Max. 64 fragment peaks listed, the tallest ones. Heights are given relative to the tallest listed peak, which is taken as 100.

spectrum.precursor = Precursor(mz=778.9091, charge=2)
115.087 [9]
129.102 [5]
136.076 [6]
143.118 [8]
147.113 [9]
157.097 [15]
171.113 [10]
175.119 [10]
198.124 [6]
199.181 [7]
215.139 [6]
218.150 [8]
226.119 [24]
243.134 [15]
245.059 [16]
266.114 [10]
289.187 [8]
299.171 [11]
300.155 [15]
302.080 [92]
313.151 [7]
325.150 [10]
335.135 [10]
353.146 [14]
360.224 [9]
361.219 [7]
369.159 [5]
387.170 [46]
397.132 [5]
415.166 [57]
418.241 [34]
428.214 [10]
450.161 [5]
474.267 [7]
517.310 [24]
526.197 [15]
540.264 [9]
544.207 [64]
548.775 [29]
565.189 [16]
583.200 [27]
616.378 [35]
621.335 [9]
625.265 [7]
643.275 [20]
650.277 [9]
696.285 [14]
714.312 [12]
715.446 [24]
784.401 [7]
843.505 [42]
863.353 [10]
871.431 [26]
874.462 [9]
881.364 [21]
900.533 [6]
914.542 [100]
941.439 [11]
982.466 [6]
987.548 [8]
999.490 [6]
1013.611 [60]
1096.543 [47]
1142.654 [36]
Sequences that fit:
- M[Oxidation]N[Ammonia-loss]GLEVAQVVVGSVR	75%
Identified fragments:
- y9, 914.542
- b3, 302.080
- b5, 544.207
- y10, 1013.611
- b4, 415.166
- a4, 387.170
- y8, 843.505
- y11, 1142.654
- y6, 616.378
- y4, 418.241
- y7, 715.446
- y5, 517.310
- b6, 643.275
- b2, 245.059
- int GLE, 300.155
- b5-H2O, 526.197
- int LE, 243.134
- int VG, 157.097
- b7, 714.312
- int VAQ, 299.171
- b9, 941.439
- int EVAQ, 428.214
- int GL, 171.113
- y1, 175.119
- int GL-CO, 143.118
- y3, 361.219
- b6-H2O, 625.265
- int LE-CO, 215.139
- int VG-CO, 129.102

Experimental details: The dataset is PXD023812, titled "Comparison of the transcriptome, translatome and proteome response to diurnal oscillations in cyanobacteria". Derived from Synechocystis sp. PCC 6803 substr. GT-I. Conditions of this sample: strain: PCC 6803 substrain GT-I; material: cells; medium: BG-11; setting: turbidostat photobioreactor, artificial day-night light regime, 7% CO2. Protease for the digest: trypsin. Fragmentation by HCD; spectra measured on Q Exactive HF.